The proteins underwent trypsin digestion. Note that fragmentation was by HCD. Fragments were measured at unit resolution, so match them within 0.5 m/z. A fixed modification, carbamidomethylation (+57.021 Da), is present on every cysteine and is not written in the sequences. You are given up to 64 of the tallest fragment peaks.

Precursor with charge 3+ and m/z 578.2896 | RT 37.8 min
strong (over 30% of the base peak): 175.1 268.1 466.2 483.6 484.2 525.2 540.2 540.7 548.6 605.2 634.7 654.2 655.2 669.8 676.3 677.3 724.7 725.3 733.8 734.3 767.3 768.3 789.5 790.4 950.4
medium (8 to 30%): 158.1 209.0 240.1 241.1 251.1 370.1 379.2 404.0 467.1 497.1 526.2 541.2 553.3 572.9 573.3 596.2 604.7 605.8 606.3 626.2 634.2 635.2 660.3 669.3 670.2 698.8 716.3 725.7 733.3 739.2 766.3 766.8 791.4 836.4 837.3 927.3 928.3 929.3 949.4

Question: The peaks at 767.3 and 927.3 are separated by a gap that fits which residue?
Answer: Difference 160.0, in line with cysteine (C) with carbamidomethylation (residue mass 160.0).

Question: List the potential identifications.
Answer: (-17.03)-QRQEELCLARQYR
Reliability: secure

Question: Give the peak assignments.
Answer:
  654.2 b5
  767.3 b6
  175.1 y1
  540.7 y8 2+
  268.1 b2
  733.8 y11 2+
  484.2 y7 2+
  525.2 b4
  466.2 y3
  669.8 y10 2+
  634.7 b10 2+
  927.3 b7
  604.7 y9 2+
  240.1 a2
  698.8 b11 2+
  404.0 y6 2+
  251.1 b2-NH3

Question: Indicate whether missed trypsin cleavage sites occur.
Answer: The number of missed sites is 2: after R2 and R10.